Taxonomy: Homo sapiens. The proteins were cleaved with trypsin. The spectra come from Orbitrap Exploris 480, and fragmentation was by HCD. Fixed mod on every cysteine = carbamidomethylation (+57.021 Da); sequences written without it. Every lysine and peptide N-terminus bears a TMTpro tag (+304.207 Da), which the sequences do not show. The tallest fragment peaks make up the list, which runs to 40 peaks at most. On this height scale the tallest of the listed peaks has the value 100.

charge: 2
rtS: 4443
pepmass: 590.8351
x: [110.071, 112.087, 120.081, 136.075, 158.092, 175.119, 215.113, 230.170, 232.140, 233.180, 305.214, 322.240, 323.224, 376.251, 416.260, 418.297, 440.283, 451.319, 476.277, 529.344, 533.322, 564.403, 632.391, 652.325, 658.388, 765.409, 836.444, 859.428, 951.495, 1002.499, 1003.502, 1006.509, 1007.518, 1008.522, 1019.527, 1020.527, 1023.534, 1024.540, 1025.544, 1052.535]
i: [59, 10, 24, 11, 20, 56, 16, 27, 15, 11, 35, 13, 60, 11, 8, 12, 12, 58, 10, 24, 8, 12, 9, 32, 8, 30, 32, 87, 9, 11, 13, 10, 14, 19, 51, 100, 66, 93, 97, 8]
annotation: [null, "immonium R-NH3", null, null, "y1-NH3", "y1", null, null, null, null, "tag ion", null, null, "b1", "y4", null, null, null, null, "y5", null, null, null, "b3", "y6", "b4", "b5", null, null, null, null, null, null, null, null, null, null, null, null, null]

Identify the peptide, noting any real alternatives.
AM(+15.99)ELAVAR (99%)

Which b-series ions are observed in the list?
b1, b3, b4 and b5.

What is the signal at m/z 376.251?
m/z 376.251 represents b1, namely the first residue (A), charge 1+.

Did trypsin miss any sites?
There are none.

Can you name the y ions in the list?
y1, y4, y5 and y6.